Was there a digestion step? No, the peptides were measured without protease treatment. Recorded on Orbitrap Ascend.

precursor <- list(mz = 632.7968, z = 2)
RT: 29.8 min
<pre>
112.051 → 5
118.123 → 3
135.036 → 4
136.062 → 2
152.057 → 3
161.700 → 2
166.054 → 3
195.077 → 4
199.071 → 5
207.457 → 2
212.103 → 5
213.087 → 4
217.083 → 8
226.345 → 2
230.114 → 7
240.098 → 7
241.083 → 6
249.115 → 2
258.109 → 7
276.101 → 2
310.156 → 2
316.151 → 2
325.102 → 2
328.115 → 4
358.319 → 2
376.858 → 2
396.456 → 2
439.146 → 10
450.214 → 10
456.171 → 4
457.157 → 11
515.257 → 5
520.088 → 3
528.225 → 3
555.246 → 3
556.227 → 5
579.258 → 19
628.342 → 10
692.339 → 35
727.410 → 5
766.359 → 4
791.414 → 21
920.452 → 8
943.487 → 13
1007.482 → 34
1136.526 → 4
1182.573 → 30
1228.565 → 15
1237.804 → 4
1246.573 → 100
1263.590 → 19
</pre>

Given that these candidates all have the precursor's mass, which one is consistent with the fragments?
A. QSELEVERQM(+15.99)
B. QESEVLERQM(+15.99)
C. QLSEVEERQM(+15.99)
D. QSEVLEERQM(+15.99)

Best fit: B

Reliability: confident
Annotated peaks:
692.34: y5
1007.48: y8
791.41: y6
579.26: y4
943.49: y8-CH4SO
457.16: b4-NH3
628.34: y5-CH4SO
450.21: y3
920.45: y7
230.11: a2
258.11: b2
240.10: b2-H2O
241.08: b2-NH3
556.23: b5-NH3
515.26: y4-CH4SO
727.41: y6-CH4SO
328.12: b3-NH3
1136.53: y9
456.17: b4-H2O
555.25: b5-H2O
166.05: y1
316.15: internal SEV
276.10: y2-H2O